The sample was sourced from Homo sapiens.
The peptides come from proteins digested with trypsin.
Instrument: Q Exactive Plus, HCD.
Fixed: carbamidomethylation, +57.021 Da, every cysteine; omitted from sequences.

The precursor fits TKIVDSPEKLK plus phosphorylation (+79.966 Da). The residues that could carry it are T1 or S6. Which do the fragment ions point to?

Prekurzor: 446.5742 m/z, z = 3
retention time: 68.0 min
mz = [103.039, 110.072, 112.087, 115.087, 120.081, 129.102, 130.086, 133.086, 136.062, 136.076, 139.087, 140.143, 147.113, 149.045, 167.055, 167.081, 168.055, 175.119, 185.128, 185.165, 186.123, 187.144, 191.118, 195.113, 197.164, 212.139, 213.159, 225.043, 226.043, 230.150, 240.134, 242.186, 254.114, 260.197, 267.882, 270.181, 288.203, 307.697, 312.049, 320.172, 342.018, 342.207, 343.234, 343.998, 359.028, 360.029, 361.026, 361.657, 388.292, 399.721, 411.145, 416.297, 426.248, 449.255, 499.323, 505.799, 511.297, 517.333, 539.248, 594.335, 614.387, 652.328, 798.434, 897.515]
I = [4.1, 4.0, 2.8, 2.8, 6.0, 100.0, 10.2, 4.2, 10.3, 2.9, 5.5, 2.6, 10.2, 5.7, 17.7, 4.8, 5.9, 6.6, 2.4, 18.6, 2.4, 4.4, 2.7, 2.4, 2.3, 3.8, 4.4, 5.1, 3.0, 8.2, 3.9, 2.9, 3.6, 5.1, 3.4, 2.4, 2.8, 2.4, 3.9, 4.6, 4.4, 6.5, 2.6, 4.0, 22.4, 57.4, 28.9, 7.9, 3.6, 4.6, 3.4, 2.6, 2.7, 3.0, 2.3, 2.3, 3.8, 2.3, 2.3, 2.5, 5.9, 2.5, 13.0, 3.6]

Checked against b2 at 230.150 and b3 at 343.234: S6 fits, no fit for T1. The modification lies on S6, hence TKIVDS[+79.9663]PEKLK.

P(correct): 0.99
Peak identities: y1-H2O at 129.102 | y1-NH3 at 130.086 | y1 at 147.113 | b2-H2O at 212.139 | b2 at 230.150 | y2-H2O at 242.186 | y2 at 260.197 | y5^2+ at 307.697 | y6-H3PO4^2+ at 342.207 | b3 at 343.234 | y3 at 388.292 | y7-H3PO4^2+ at 399.721 | y8-H3PO4^2+ at 449.255 | y4-H2O at 499.323 | y9-H3PO4^2+ at 505.799 | y4 at 517.333 | y5 at 614.387 | y7-H3PO4 at 798.434